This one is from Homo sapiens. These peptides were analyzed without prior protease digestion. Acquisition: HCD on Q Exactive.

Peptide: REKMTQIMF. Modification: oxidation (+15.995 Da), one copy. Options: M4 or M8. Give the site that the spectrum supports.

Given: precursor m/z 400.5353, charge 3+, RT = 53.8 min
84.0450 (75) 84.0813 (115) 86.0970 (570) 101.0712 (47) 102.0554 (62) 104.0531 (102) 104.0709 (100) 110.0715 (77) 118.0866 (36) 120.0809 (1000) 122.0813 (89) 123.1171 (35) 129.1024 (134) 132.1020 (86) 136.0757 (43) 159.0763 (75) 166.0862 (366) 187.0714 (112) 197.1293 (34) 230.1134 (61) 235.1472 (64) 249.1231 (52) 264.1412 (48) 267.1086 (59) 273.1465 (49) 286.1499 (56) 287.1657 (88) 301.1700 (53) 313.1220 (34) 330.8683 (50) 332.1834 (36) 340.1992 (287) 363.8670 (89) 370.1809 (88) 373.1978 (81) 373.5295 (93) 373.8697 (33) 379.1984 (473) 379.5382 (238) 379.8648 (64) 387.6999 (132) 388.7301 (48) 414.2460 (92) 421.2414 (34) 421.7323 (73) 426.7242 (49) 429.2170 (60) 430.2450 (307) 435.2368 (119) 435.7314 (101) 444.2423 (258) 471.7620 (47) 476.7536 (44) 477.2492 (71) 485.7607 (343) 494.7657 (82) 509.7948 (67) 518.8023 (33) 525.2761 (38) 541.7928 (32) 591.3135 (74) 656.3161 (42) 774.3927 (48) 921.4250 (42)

The site turns out to be M8: REKMTQIM(+15.99)F. Ion evidence (b(4)^2 at 273.1465, b(6)^2 at 387.6999 and b(7)^2 at 444.2423) fits M8, not M4.

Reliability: 99%
Fragment assignments:
y(1) +F 166.09
y(2) +M(+15.99) 313.12
b(2) +RE 286.15
b(3) +K 414.25
b(4)^2 +M 273.15
b(6) +TQ 774.39
b(6)^2 387.70
b(7)^2 +I 444.24
y(2)-CH4SO 249.12
y(5)-CH4SO 591.31
b(4)-H2O^2 264.14
b(7)-H2O^2 435.24
b(7)-NH3^2 435.73
immonium E-H2O 84.05
immonium K-NH3 84.08
immonium L/I 86.10
immonium Q 101.07
immonium E 102.06
immonium M 104.05
immonium F 120.08